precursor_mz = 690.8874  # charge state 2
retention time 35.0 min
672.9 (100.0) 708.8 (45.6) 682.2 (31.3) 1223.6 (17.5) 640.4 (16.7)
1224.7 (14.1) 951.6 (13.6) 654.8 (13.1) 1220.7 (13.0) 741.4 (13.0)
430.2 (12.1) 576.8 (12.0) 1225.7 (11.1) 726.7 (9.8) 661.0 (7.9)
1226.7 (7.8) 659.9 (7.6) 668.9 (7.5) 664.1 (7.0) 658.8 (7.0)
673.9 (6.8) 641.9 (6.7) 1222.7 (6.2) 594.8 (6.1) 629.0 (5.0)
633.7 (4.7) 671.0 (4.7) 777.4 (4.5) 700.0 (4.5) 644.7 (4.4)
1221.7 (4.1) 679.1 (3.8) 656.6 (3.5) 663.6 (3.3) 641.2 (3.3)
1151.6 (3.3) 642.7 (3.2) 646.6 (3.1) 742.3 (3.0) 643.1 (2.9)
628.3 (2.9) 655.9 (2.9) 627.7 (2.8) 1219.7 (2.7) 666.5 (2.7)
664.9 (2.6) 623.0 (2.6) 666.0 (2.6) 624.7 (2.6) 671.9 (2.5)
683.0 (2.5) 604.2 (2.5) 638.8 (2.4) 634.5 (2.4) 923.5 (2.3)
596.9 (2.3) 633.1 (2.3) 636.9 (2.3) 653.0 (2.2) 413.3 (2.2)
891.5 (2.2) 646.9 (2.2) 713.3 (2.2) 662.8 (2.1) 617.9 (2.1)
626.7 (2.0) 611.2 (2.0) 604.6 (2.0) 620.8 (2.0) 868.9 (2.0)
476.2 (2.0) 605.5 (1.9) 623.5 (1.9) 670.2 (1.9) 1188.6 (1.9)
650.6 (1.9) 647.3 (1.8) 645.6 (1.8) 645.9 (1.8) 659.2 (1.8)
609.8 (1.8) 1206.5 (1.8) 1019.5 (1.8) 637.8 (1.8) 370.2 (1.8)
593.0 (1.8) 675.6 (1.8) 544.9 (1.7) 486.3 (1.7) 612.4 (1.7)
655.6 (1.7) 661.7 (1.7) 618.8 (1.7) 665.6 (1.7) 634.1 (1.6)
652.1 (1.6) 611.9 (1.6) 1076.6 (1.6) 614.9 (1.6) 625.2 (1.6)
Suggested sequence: [+304.2071]-GQNHPLPGTR
How sure: high
PTMs: a TMTpro tag on the N-terminus; Chemical formula: C53[13C]7H98N18[15N]2O17; Monoisotopic mass: 1379.7594 Da; Precursor mass error: +0.6 ppm; Bond coverage: 4 of 9; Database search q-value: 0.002; Taxon: Streptomyces formicae; Neutral mass: 1379.760 Da
Explained peaks: 413.3 = y4-NH3; 430.2 = y4; 640.4 = y6; 682.2 = p-H2O++; 713.3 = a4; 741.4 = b4; 742.3 = b4 isotope; 777.4 = y7; 891.5 = y8; 951.6 = b6

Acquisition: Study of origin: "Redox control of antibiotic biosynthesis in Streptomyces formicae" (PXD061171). Organism of origin: Streptomyces formicae. Sample details: material: whole-cell biomass; medium: SFM agar; time: 5 days growth. The peptides result from digestion with trypsin. Acquisition: CID on Orbitrap Eclipse. The fragment scans are low resolution (about ±0.5 m/z).